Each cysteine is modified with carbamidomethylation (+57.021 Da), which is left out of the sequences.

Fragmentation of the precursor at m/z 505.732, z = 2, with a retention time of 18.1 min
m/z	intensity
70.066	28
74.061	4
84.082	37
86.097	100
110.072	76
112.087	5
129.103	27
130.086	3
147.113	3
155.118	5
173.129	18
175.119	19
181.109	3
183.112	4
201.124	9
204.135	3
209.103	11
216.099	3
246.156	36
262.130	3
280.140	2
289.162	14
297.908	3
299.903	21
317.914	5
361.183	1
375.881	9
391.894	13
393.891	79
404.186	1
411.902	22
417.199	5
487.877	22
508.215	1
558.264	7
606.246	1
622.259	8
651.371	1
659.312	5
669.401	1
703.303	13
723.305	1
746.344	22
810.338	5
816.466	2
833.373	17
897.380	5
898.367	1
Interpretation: LSSTNM[+15.9949]DAR (99%)
Modifications: oxidation on M6
Share of listed intensity explained: 39%
Order not shown by the fragments: none
Ion assignments: imm(T) (74.061) | imm(L/I) (86.097) | imm(R-17) (112.087) | a2 (173.129) | y1 (175.119) | b2-18 (183.112) | b2 (201.124) | y2 (246.156) | y3 (361.183) | y4 (508.215) | y5-64 (558.264) | y5 (622.259) | y6-64 (659.312) | y6 (723.305) | y7-64 (746.344) | y7 (810.338) | y8-64 (833.373) | y8 (897.380)

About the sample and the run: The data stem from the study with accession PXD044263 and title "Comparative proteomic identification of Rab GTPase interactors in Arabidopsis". The specimen is from Arabidopsis thaliana. Sample details: strain: Col-0; material: roots; treatment: naphthyl acetic acid; dose: 5 µM; time: 3 days after treatment (17 days growth); medium: 0.3x Murashige and Skoog, 1% sucrose, liquid; extract: anti-GFP co-immunoprecipitation of crosslinked microsomes. The proteins underwent trypsin digestion. MS instrument: Q Exactive.